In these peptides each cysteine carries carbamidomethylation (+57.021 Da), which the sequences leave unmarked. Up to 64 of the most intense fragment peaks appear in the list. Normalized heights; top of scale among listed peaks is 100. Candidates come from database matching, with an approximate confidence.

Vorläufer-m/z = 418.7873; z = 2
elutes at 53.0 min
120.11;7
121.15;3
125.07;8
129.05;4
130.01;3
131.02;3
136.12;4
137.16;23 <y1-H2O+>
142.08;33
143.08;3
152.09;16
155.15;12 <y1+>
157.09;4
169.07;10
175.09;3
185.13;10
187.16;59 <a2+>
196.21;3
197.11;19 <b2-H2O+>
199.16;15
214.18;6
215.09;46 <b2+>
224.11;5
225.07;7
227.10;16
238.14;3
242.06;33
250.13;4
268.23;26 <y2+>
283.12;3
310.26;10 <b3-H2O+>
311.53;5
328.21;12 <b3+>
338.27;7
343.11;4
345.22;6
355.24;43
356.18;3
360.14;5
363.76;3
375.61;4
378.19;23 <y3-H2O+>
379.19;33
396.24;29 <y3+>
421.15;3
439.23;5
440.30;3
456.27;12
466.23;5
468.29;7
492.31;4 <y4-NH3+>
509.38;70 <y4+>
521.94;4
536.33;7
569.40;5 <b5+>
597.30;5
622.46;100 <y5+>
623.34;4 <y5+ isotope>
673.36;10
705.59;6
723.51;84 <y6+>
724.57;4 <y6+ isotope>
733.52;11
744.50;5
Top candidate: LTLLQLK(+8) 99%
Elemental formula: C33[13C]6H73N7[15N]2O10; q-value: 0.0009; Precursor neutral mass: 835.560 Da; Order taken from the database: none

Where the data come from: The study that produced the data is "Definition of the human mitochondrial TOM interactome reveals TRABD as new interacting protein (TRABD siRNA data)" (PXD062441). Sample origin: Homo sapiens. Sample conditions: strain: HEK293 Flp-In T-REx; material: whole cell lysate; medium: SILAC DMEM high glucose with 10% dialyzed FBS; time: 72 h after siRNA transfection; silac mix: TRABD siRNA versus non-targeting siRNA. Cleavage enzyme: trypsin. Instrument: Orbitrap Ascend, HCD. The fragment scans are low resolution (about ±0.5 m/z).